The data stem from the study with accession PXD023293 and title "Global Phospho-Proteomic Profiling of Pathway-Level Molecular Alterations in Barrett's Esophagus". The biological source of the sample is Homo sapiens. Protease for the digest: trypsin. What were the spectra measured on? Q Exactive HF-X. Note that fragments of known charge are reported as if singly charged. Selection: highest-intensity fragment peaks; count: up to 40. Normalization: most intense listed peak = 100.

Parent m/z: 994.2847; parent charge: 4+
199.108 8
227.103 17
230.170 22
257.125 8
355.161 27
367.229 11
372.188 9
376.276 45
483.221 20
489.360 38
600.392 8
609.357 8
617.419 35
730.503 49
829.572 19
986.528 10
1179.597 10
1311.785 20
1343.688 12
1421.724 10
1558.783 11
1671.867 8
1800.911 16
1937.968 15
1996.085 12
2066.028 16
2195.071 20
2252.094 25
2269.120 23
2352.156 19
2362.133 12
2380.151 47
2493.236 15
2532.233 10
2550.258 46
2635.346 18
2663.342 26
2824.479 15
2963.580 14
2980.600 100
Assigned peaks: y1 = 376.276, y2 = 489.360, y3 = 617.419, y4 = 730.503, y5 = 829.572, y9 = 1311.785, y24 = 2980.600, b1 = 367.229, b3 = 609.357, b8 = 1179.597, b10 = 1421.724, b11 = 1558.783, b12 = 1671.867, b13 = 1800.911, b14 = 1937.968, b15 = 2066.028, b16 = 2195.071, b17 = 2252.094, b18 = 2380.151, b19 = 2493.236, b20 = 2550.258, b21 = 2663.342, y3-NH3 = 600.392, y24-NH3 = 2963.580, b18-H2O = 2362.133, b20-H2O = 2532.233, a18 = 2352.156, a21 = 2635.346, internal-PE-CO = 199.108, internal-PE = 227.103, internal-QQ = 257.125, internal-PEQ = 355.161, internal-PEQQ = 483.221, intact tag = 230.170
Proposed sequence: [TMT6plex]-HLEQQEGQLEHLEHQEGQLGLPEQQVLQLK[TMT6plex] (99%)
Elemental formula: C168[13C]8H283N47[15N]2O55
Monoisotopic mass: 3973.1063 Da
Error: +0.8 ppm
Matched intensity: 91%
Backbone bonds with an ion: 21 of 29
Taxon: Homo sapiens